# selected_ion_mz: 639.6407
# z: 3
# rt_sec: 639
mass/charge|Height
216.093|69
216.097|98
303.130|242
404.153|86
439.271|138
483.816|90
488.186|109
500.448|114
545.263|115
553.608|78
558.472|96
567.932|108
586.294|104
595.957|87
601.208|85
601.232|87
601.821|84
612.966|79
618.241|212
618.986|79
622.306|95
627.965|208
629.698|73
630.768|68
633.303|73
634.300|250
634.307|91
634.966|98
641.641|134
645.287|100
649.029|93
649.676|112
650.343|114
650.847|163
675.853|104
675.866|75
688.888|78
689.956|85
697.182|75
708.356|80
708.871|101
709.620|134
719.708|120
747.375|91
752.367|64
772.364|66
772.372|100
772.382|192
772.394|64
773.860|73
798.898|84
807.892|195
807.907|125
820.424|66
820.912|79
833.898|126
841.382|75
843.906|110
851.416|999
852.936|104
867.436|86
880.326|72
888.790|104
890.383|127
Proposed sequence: SQSAEDPSSSHM[Oxidation]GIKIRA (prob. 90%)
Calculated mass: 1915.9058 Da; Error: -2.9 ppm; Cleavages seen: 5 of 17; Source protein: Seminal vesicle secretory protein 5 (Svs5, P30933); Position in protein: 27-44; Protein's organism: Mus musculus; Neutral mass: 1915.900 Da; Order taken from the database: S1-Q2, E5-D6, S8-A18
Peaks accounted for: {"y11++": 601.82, "y12++": 650.34, "y14++": 772.38, "y15++": 807.89, "y16++": 851.42, "b2": 216.10, "b3": 303.13, "b6": 618.24, "y15-H2O++": 798.90, "b6-NH3": 601.21, "y12++ isotope": 650.85}

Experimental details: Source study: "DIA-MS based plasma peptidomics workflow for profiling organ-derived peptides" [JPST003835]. The sample originates from Mus musculus. Endogenous peptide extraction from mouse plasma (6 µL equivalent) and organs (400 µg equivalent); timsTOF HT LC-MS with DDA and DIA acquisition; some liver DDA runs compare precursor charge ranges 1-5 and 2-5. Measurement was carried out with no protease digestion. Source instrument: timsTOF HT.